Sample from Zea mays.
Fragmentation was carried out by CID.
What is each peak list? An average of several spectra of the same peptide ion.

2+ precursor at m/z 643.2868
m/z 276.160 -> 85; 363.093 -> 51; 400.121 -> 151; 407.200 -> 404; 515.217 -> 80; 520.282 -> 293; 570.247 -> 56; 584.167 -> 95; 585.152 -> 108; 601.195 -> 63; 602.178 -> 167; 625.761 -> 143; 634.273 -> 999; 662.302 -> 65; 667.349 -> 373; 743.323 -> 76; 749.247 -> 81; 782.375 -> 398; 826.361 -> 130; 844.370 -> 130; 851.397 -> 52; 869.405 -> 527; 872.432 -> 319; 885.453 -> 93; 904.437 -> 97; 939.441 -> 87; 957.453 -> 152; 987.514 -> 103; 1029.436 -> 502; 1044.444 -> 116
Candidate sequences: {"QQC[Carbamidomethyl]SDFIMTR": "confident"}
PTMs: carbamidomethylation on C3
Calculated monoisotopic mass: 1284.5591 Da
Share of listed intensity explained: 71%
Backbone bonds with an ion: 7 of 9
Annotation:
276.16  y2
407.20  y3
520.28  y4
667.35  y5
782.38  y6
869.41  y7
1029.44  y8
515.22  y8++
851.40  y7-H2O
570.25  y9-H2O++
400.12  b3-NH3
601.20  b5-H2O
602.18  b5-NH3
749.25  b6-NH3
634.27  p-H2O++
363.09  int. C[Carbamidomethyl]SD